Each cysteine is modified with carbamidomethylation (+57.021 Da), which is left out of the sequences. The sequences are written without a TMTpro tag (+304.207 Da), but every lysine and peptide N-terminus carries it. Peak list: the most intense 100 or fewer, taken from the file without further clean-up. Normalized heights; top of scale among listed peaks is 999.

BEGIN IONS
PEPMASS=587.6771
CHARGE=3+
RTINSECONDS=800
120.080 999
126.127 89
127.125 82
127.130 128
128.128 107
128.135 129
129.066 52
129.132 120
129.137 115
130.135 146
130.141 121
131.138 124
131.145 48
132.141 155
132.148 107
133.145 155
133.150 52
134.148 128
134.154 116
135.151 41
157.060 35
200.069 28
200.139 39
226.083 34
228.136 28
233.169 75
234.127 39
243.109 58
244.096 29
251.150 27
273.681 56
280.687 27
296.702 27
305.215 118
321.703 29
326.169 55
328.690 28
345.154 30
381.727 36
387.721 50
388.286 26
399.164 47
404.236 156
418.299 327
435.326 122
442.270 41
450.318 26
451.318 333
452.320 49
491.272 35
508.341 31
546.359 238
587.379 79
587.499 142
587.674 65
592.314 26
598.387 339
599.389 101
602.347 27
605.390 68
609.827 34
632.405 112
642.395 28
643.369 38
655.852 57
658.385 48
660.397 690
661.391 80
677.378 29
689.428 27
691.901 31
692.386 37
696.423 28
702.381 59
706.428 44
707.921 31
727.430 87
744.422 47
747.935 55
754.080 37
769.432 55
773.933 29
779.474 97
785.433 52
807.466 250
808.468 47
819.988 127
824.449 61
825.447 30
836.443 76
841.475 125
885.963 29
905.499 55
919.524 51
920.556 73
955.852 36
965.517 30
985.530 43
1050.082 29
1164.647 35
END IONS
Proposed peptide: IQNFLNEFK
Posterior probability: 0.99
Monoisotopic mass: 1760.0118 Da
Precursor mass error: -1.3 ppm
Marked peaks:
ion	m/z
y1+ +K	451.32
y2+ +F	598.39
y3+ +E	727.43
y4+ +N	841.48
b1+ +I	418.30
b2+ +Q	546.36
b3+ +N	660.40
b4+ +F	807.47
b5+ +L	920.56
y4-NH3+	824.45
b3-H2O+	642.40
b3-NH3+	643.37
a3+	632.41
a4+	779.47
prec+++	587.67
internal LN-CO	200.14
internal LN	228.14
internal QN	243.11
imm(F)	120.08
intact tag	305.22
tag reporter	126.13
tag reporter	127.13
tag reporter	127.13
tag reporter	128.13
tag reporter	128.14
tag reporter	129.13
tag reporter	129.14
tag reporter	130.14
tag reporter	130.14
tag reporter	131.14
tag reporter	131.15
tag reporter	132.14
tag reporter	132.15
tag reporter	133.15
tag reporter	133.15
tag reporter	134.15
tag reporter	134.15
tag reporter	135.15
y1+ isotope	452.32
y2+ isotope	599.39
b4+ isotope	808.47
y4-NH3+ isotope	825.45

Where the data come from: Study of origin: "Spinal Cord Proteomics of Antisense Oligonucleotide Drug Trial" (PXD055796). The analysed material came from Homo sapiens. Post-mortem spinal cord tissue from C9orf72 ALS patients treated with the antisense oligonucleotide BIIB078, untreated C9orf72 ALS cases and controls was profiled by global proteomics to assess target engagement and proteome changes. Samples were TMT-multiplexed in two batches, each fractionated offline by high-pH reversed-phase chromatography. Sample details: run type: fraction series; material: spinal cord tissue; extract: high-pH reversed-phase peptide fraction; fraction: 24. Protease: trypsin. Instrument: Orbitrap Astral (fragmentation by HCD).